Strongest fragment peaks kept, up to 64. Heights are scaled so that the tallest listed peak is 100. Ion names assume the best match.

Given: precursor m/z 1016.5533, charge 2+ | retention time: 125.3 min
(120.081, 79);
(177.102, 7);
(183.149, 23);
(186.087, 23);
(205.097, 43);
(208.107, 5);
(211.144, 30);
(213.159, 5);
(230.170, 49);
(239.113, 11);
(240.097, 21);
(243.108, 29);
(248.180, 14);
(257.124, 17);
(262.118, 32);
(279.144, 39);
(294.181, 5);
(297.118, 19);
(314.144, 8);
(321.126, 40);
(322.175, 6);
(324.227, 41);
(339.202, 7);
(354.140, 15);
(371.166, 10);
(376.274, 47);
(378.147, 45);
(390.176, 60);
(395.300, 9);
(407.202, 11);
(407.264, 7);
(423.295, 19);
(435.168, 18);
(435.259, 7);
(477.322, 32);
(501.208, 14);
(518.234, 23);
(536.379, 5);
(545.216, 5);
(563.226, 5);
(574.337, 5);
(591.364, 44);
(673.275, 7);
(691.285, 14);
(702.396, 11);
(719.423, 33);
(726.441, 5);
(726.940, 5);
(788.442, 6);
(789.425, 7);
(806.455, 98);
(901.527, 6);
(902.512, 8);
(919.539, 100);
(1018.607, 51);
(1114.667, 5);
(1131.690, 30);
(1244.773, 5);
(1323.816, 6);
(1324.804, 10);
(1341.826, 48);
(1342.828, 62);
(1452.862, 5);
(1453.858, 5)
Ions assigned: 376.274 is y1, 477.322 is y2, 591.364 is y3, 719.423 is y4, 806.455 is y5, 919.539 is y6, 1018.607 is y7, 1131.690 is y8, 1244.773 is y9, 1341.826 is y10, 321.126 is b2, 378.147 is b3, 435.168 is b4, 563.226 is b5, 691.285 is b6, 574.337 is y3-NH3, 702.396 is y4-NH3, 788.442 is y5-H2O, 789.425 is y5-NH3, 901.527 is y6-H2O, 902.512 is y6-NH3, 1114.667 is y8-NH3, 1323.816 is y10-H2O, 1324.804 is y10-NH3, 1452.862 is y11-NH3, 726.441 is y11-H2O++, 545.216 is b5-H2O, 673.275 is b6-H2O, 177.102 is int FG-CO, 183.149 is int PI-CO, 186.087 is int GQ, 205.097 is int FG, 211.144 is int PI, 213.159 is int LV, 243.108 is int QN, 257.124 is int QQ, 262.118 is int FGG, 314.144 is int GQQ, 324.227 is int PIL, 339.202 is int QPI, 371.166 is int GGQQ, 390.176 is int FGGQ, 423.295 is int PILV, 536.379 is int PILVL, 120.081 is imm. F, 230.170 is cleaved tag, 726.940 is y11-H2O++ M+1, 1342.828 is y10 M+1, 1453.858 is y11-NH3 M+1
Call: [+42.0106]-MFGGQQPILVLSQNTK[+229.1629]
Probability correct: 99%
Modified residues: acetylation on the N-terminus and a TMT 6/10/11-plex tag on K16
Mass error: -5.2 ppm
Matched intensity: 86%
Bonds covered: 14 of 15
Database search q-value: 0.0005
Protein: T-complex protein 1 subunit gamma (CCT3, P48605)
Protein positions: 1-16
Stretches of unproven order: M1-F2

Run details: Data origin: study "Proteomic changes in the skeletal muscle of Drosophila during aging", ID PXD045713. This one is from Drosophila melanogaster. Experimental condition: run type: fraction series; strain: w1118; material: thorax (skeletal muscle), male; mixed conditions: age 1 week and 8 weeks; fraction: 2. Peptides were produced with trypsin as the protease. These are HCD spectra acquired on Orbitrap Fusion.